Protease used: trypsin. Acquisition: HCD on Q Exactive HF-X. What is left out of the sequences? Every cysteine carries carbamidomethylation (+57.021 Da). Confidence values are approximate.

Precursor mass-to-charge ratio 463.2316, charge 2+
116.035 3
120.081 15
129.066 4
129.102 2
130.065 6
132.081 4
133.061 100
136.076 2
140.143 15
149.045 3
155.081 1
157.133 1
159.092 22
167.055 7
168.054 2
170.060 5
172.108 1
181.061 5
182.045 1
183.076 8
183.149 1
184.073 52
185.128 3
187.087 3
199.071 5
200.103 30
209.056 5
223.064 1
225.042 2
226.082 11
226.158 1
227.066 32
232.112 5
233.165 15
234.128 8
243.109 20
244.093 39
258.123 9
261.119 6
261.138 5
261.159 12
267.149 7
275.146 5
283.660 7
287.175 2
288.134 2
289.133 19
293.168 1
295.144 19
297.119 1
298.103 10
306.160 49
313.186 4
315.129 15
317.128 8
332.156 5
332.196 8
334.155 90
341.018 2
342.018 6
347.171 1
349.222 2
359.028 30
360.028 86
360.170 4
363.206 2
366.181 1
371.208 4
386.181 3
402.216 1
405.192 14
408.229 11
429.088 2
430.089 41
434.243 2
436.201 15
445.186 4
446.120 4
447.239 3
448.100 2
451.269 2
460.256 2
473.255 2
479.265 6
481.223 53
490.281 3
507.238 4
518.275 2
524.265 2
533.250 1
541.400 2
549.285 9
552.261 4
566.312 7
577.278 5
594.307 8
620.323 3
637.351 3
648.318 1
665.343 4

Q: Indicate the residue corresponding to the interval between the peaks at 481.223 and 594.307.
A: Gap of 113.084 observed, consistent with residue mass 113.084 for leucine or isoleucine (L/I).

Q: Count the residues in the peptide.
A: It contains 7 residues.

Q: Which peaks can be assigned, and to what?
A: y1+ (133.061), y2+ (261.119), y3+ (332.156), b2+ (334.155), b3+ (481.223), b4+ (594.307), b5+ (665.343), y1-NH3+ (116.035), y2-H2O+ (243.109), y2-NH3+ (244.093), y3-NH3+ (315.129), a2+ (306.160), a4+ (566.312), a5+ (637.351), internal IAQ (313.186), internal FIA (332.196), internal FFI (408.229), internal FIAQ (460.256), internal FFIA (479.265), imm(F) (120.081), imm(W) (159.092)

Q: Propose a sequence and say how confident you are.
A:
1) WFFIAQN (98%)

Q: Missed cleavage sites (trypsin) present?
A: No missed cleavages.

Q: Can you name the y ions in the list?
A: y1, y2 and y3.

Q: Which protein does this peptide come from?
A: Inorganic pyrophosphatase (A0A0F7SJ82), residues 281 to 287.

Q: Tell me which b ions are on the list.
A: b2, b3, b4 and b5.